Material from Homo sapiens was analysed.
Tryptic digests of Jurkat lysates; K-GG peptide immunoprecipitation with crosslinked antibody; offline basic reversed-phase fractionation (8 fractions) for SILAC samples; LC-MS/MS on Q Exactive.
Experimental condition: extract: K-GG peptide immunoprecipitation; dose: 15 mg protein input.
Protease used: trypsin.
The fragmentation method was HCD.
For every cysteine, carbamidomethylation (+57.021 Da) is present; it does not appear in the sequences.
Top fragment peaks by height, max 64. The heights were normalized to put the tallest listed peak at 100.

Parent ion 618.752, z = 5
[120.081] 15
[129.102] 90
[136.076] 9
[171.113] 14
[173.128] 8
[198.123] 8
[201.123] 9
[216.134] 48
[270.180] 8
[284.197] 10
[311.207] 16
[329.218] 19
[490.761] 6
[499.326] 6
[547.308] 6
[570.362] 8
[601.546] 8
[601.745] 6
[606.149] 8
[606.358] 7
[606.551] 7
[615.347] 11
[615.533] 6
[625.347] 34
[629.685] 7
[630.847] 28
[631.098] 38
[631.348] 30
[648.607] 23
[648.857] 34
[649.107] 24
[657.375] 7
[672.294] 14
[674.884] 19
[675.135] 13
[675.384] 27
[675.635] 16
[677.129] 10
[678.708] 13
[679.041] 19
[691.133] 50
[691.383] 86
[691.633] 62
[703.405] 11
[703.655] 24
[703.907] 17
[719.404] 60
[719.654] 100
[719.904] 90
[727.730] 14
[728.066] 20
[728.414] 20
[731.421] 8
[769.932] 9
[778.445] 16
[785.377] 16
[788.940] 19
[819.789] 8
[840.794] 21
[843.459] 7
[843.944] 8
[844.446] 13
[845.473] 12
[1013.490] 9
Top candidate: SKLGLAPNKFFM(ox)AIPFIRPLRDWLSR
Confidence: fairly high, 90%
Competing matches: n/a
Mods: oxidation on M12
Elemental formula: C146H229N39O33S
Intensity explained: 20%
Bond coverage: 9 of 25
Species: Homo sapiens
Residues whose order the peaks leave open: S1-K2, G4-L5, P7-K9, M12-I14, P15-I17, R18-R26
Peak annotations: 778.445: y12^2+, 629.685: y15^3+, 678.708: y16^3+, 727.730: y17^3+, 840.794: y20^3+, 216.134: b2, 329.218: b3, 499.326: b5, 570.362: b6, 631.348: b17^3+, 769.932: y12-17^2+, 198.123: b2-18, 311.207: b3-18, 615.347: p-17^5+, 120.081: immonium F, 679.041: y16^3+ 13C, 728.066: y17^3+ 13C